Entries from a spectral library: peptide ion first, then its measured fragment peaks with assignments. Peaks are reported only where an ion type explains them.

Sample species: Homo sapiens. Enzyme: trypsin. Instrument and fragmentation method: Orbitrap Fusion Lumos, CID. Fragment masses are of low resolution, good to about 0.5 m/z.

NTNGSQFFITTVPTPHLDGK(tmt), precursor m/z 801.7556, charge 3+
433.28:69 (y2)
448.48:235 (y6++)
498.97:47 (y7++)
547.62:999 (y8++)
597.20:391 (y9++ or b11-H2O++)
647.72:235 (y10++)
661.48:87 (y4)
698.21:759 (y11++)
730.45:114 (y18+++)
732.39:61 (b7-NH3)
754.83:438 (y12++ or b14++)
828.41:406 (y13++)
879.35:69 (b8-NH3)
901.42:50 (y14++)
966.00:195 (y15++)
991.58:47 (b9-H2O)
992.46:95 (b9-NH3)
1009.63:161 (b9)
1038.02:294 (y17++)
1093.71:187 (y8)
1094.95:351 (y18++)
1292.68:70 (b12-H2O)
1293.68:147 (y10)
Assignment confidence: 99%